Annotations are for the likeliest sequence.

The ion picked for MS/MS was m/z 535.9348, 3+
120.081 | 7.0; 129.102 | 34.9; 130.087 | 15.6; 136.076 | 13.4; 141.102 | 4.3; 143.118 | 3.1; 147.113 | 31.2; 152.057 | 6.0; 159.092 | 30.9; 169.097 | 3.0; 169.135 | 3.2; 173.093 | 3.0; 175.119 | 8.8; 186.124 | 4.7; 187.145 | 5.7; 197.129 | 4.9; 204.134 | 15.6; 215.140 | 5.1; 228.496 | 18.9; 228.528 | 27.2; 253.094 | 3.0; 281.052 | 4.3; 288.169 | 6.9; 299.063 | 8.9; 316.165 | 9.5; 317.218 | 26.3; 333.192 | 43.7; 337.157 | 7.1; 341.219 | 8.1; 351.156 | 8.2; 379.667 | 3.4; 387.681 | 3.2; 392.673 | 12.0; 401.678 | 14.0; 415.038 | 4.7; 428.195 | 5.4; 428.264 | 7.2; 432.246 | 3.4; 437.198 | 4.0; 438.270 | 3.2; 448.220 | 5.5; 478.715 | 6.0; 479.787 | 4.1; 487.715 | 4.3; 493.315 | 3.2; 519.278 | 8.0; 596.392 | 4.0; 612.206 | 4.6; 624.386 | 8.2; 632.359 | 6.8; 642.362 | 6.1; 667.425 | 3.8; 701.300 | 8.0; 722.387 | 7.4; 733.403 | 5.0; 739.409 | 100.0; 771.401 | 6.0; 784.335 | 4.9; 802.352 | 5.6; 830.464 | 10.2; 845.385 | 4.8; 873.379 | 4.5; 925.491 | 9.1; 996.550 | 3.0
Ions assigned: y1-H2O+ = 129.10, y1+ = 147.11, y1-NH3+ = 130.09, b6++ = 401.68, imm. Y = 136.08, b6-H2O++ = 392.67, b5++ = 351.16, y4+ = 519.28, b5+ = 701.30, y5+ = 632.36, b8-H2O++ = 478.72, b6+ = 802.35, b7-H2O++ = 428.20, y6+ = 733.40, b6-H2O+ = 784.34, a7+ = 845.39, b7+ = 873.38, b8++ = 487.72, b7++ = 437.20, y3+ = 432.25
Candidate: HRDYETATLSD[+57.0215]IK - 0.15 or HRDYETATLSDIK[+57.0215] - 0.10 or something unlisted - 0.75

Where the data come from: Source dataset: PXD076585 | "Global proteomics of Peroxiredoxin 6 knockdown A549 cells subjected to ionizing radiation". Sample origin: Homo sapiens. Experimental condition: strain: A549; material: cells. The digest was prepared with trypsin. Data were collected with HCD fragmentation on Orbitrap Exploris 480.